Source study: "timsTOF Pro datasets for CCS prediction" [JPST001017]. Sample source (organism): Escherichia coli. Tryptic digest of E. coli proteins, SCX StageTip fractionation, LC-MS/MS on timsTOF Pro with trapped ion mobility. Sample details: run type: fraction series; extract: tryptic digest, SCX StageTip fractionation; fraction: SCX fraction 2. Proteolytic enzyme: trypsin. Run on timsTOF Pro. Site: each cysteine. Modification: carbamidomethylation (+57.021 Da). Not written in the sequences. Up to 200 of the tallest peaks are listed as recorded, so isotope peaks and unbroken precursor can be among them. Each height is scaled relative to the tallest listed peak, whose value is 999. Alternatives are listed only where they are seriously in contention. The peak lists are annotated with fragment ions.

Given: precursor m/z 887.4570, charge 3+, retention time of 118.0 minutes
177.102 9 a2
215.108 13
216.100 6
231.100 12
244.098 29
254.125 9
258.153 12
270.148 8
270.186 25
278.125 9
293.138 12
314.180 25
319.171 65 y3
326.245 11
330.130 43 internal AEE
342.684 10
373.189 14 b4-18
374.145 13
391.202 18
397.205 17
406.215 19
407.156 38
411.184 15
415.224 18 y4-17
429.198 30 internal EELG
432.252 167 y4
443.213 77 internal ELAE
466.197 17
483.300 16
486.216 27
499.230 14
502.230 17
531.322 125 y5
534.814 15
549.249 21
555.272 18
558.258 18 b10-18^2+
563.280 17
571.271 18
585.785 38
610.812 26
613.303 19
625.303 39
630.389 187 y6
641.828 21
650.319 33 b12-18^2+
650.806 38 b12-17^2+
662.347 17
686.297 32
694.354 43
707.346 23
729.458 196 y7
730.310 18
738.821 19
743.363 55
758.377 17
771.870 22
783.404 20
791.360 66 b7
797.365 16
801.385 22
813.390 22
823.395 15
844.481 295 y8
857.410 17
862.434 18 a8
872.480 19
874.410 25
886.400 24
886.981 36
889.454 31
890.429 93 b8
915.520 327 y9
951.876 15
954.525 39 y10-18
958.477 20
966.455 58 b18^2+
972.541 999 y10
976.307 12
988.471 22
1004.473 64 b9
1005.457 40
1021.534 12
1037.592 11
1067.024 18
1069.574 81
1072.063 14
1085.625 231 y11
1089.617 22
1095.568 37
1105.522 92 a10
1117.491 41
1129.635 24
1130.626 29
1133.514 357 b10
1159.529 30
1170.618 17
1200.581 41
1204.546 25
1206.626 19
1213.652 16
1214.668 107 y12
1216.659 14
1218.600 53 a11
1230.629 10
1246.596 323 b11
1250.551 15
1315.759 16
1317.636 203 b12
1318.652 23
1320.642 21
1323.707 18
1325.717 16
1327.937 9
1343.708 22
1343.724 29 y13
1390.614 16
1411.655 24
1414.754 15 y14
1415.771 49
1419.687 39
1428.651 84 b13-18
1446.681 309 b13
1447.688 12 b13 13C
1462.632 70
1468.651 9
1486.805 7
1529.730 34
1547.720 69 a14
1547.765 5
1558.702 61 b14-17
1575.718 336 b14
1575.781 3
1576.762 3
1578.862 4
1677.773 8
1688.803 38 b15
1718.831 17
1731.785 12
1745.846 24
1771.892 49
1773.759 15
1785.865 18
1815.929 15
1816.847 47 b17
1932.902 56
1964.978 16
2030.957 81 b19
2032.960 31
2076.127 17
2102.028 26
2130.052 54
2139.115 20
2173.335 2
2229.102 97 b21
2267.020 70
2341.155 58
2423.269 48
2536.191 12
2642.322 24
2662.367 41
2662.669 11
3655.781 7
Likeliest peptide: FGSVRDEVNELAEELGADVVVIGSR, probability 99%
Mods: none; Formula: C114H186N32O41; Precursor error: +1.4 ppm; Explained intensity: 67%; Bonds covered: 16 of 24; Source protein: Universal stress protein G (uspG, Q8XBT3); Position in protein: 90-114; Neutral mass: 2659.349 Da; Order taken from the database: F1-E7, G23-R25